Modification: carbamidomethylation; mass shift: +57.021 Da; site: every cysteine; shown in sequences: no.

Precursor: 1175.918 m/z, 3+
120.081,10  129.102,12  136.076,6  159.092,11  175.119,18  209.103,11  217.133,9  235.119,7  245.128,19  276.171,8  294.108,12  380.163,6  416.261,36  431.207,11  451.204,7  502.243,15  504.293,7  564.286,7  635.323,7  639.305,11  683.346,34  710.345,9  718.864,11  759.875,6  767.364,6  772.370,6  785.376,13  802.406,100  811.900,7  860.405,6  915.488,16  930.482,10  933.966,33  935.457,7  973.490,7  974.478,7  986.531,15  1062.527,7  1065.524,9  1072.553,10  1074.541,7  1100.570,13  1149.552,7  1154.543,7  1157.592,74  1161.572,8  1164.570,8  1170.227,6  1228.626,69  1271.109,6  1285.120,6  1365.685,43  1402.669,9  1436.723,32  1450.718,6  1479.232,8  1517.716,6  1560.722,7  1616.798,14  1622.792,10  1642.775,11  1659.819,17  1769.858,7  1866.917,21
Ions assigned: 175.119 = y(1); 416.261 = y(3); 802.406 = y(7); 915.488 = y(8); 986.531 = y(9); 1100.570 = y(10); 1157.592 = y(11); 1228.626 = y(12); 1365.685 = y(13); 683.346 = y(13)++; 1436.723 = y(14); 718.864 = y(14)++; 1622.792 = y(15); 811.900 = y(15)++; 1769.858 = y(16); 1866.917 = y(17); 933.966 = y(17)++; 1062.527 = y(20)++; 1450.718 = y(27)++; 1479.232 = y(28)++; 1616.798 = y(30)++; 294.108 = b(2); 860.405 = b(7); 973.490 = b(8); 1072.553 = b(9); 1402.669 = b(12); 1560.722 = b(14); 1659.819 = b(15); 1149.552 = b(20)++; 785.376 = y(7)-NH3; 710.345 = y(14)-NH3++; 1154.543 = y(22)-H2O++; 635.323 = b(11)-H2O++; 772.370 = b(14)-NH3++; 1642.775 = b(15)-NH3; 1170.227 = prec-NH3+++; 209.103 = int AH; 217.133 = int PF-CO; 235.119 = int PH; 245.128 = int PF; 276.171 = int FK; 431.207 = int PFW; 502.243 = int PFWA; 639.305 = int PFWAH; 120.081 = imm(F); 136.076 = imm(Y); 159.092 = imm(W)
Proposed peptides:
  [Carbamyl]-YSFKGPHLVQSDGTVPFWAHAGNAIPSSDQIR | 0.99
Modifications: carbamylation on the N-terminus
Elemental formula: C159H233N45O47
Theoretical neutral mass: 3524.7226 Da
Cleavages seen: 21 of 31
Order not shown by the fragments: Y1-S2, F3-K4, P6-H7, Q10-D12, G13-T14, P26-D29, Q30-I31

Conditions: The material is from Homo sapiens. Cleavage enzyme: trypsin. Fragmentation was done with HCD.